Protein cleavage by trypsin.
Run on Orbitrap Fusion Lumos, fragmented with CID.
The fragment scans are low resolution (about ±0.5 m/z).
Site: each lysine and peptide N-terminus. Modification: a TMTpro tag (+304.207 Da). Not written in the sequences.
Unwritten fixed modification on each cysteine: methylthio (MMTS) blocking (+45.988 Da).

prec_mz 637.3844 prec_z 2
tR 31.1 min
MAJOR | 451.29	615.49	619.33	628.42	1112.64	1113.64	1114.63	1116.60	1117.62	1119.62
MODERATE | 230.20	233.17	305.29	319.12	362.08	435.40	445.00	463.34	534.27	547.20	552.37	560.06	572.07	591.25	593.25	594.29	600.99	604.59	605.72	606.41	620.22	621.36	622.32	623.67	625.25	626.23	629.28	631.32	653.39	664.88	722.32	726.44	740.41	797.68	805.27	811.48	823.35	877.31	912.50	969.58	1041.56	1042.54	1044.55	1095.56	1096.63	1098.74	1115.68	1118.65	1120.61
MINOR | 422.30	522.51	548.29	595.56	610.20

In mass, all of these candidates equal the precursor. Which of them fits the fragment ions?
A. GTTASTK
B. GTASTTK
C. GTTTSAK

B fits best. b and y ion matches: 8 for A, 12 for B and 7 for C.

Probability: 99%
Fragment ions: a2 = 435.40, y1 = 451.29, b2 = 463.34, b3 = 534.27, y2 = 552.37, a4 = 593.25, b4 = 621.36, prec-H2O^2 = 628.42, y3 = 653.39, b5 = 722.32, y4 = 740.41, y5 = 811.48, b6 = 823.35, y6 = 912.50